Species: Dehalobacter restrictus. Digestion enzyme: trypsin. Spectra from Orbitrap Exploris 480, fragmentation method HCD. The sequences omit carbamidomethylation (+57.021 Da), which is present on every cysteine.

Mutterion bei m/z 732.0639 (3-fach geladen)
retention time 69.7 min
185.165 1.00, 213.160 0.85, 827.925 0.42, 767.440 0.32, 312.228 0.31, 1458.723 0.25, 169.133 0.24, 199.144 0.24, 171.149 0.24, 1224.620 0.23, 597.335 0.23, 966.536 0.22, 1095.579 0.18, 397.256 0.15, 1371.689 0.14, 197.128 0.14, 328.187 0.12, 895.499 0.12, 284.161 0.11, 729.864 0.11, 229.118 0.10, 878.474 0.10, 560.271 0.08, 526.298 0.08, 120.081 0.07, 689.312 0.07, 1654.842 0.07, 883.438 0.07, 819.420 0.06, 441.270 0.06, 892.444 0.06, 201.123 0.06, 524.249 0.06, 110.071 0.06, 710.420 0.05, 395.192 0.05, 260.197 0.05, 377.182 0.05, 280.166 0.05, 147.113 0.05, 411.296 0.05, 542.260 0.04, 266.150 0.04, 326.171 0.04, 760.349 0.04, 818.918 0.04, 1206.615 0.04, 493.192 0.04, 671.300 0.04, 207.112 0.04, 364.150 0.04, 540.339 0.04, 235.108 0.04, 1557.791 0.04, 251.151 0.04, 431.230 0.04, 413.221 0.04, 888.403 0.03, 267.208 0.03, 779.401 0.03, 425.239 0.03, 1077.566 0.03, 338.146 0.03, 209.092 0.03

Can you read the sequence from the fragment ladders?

The precursor appears at m/z 732.0639 with charge 3+; its neutral mass is 2193.170 Da.

The y ladder begins at 19.018 (water plus a proton) and is read from the C-terminus:
y1 147.113: +128.095 = K
y2 260.197: +113.084 = L/I
y3 397.256: +137.059 = H
y4 526.298: +129.042 = E
y5 597.335: +71.037 = A
y6 710.420: +113.085 = L/I
y7 767.440: +57.020 = G
y8 895.499: +128.059 = Q
y9 966.536: +71.037 = A
y10 1095.579: +129.043 = E
y11 1224.620: +129.041 = E
y12 1371.689: +147.069 = F
y13 1458.723: +87.034 = S
y14 1557.791: +99.068 = V
y15 1654.842: +97.051 = P
From the end of the y ladder to the whole peptide (MH+): 539.34 = an unassigned stretch

b ions in order from the N-terminus, measured from a proton (1.007):
b2 213.160: +212.153 = a gap consistent with L/I + V
b3 312.228: +99.068 = V
b4 411.296: +99.068 = V
b5 540.339: +129.043 = E

Sequence with mass gaps: <gap 212.153>VVEPVSFEEAQGLAEHLK. Mass does not tell L from I, so L stands for either.

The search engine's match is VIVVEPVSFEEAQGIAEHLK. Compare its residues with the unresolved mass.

VI weighs 212.152, for the gap of 212.153.
Peptide mass: 2193.168 Da (calculated).

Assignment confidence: 99%
What each peak is: 110.071 is immonium H; 120.081 is immonium F; 147.113 is y1; 169.133 is internal PV-CO; 171.149 is internal VV-CO; 185.165 is a2; 197.128 is internal PV; 199.144 is internal VV; 201.123 is internal VE-CO; 207.112 is internal SF-CO; 213.160 is b2; 229.118 is internal VE; 235.108 is internal SF; 251.151 is internal HL; 260.197 is y2; 266.150 is internal PVS-H2O; 284.161 is internal PVS; 312.228 is b3; 326.171 is internal VEP; 328.187 is internal VVE; 338.146 is internal AEH; 364.150 is internal SFE; 397.256 is y3; 411.296 is b4; 425.239 is internal VVEP; 431.230 is internal PVSF; 441.270 is internal IVVE; 493.192 is internal SFEE; 526.298 is y4; 540.339 is b5; 560.271 is internal PVSFE; 597.335 is y5; 689.312 is internal PVSFEE; 710.420 is y6; 729.864 is y13++; 767.440 is y7; 779.401 is y14++; 818.918 is y15-H2O++; 819.420 is y15-H2O++ isotope; 827.925 is y15++; 878.474 is y8-NH3; 883.438 is y16-H2O++; 892.444 is y16++; 895.499 is y8; 966.536 is y9; 1077.566 is y10-H2O; 1095.579 is y10; 1206.615 is y11-H2O; 1224.620 is y11; 1371.689 is y12; 1458.723 is y13; 1557.791 is y14; 1654.842 is y15